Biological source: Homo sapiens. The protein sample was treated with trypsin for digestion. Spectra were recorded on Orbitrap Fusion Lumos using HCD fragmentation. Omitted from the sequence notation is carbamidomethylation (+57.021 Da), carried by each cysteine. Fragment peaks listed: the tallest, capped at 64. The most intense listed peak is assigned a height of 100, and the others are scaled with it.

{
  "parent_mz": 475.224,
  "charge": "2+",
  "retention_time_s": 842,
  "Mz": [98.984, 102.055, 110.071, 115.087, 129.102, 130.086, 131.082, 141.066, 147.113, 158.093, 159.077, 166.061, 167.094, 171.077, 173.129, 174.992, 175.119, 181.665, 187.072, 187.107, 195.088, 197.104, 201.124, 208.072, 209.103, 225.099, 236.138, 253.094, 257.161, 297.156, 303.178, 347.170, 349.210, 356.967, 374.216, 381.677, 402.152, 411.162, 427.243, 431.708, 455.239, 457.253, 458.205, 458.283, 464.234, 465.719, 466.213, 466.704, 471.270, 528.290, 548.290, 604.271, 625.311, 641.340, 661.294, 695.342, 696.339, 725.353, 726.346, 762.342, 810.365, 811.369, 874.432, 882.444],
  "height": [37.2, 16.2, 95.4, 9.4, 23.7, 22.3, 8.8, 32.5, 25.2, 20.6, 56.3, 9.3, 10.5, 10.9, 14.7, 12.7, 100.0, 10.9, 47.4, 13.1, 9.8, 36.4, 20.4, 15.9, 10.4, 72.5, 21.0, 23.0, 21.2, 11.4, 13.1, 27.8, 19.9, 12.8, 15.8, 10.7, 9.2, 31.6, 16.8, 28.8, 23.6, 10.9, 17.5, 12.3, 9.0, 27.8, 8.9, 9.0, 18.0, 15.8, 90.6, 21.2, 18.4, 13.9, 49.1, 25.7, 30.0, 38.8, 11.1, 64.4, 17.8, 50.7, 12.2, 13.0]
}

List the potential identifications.
* SHNFDTTK: 98%

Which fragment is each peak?
110.071: immonium H, 129.102: y1-H2O, 130.086: y1-NH3, 147.113: y1, 197.104: a2, 225.099: b2, 349.210: y3, 431.708: y7++, 464.234: y4, 725.353: y6